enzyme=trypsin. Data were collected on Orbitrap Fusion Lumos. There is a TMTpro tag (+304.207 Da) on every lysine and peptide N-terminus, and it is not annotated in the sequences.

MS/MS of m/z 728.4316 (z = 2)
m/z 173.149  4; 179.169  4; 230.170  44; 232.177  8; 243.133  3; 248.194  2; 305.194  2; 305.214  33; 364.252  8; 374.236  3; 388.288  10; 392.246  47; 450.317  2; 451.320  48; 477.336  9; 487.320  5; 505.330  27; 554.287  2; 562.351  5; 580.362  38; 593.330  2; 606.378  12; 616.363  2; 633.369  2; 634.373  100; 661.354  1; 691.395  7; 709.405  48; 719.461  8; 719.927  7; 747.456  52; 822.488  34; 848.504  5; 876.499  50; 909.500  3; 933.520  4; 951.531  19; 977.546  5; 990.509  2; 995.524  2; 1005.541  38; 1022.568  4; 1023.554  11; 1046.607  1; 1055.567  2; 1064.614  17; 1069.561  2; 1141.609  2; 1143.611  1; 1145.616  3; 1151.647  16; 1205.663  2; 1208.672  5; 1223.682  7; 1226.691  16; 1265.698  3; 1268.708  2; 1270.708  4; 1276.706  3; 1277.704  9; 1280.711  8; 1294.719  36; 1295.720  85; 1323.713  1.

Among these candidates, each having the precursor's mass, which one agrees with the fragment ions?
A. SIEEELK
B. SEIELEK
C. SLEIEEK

C, peptide SLEIEEK. A count of matched b and y ions gives 8 for A, 8 for B and 12 for C.

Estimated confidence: very strong
Peak identities: b(3) 634.37; b(4) 747.46; b(5) 876.50; y(1) 451.32; y(3) 709.41; b(1) 392.25; y(2) 580.36; b(6) 1005.54; y(4) 822.49; tag ion 305.21; b(2) 505.33; y(5) 951.53; y(6) 1064.61; a(3) 606.38; a(2) 477.34; a(4) 719.46; a(1) 364.25; y(3)-H2O 691.40; a(6) 977.55; b(2)-H2O 487.32; y(2)-H2O 562.35; a(5) 848.50; y(5)-H2O 933.52; internal-LE 243.13; b(3)-H2O 616.36; y(6)-H2O 1046.61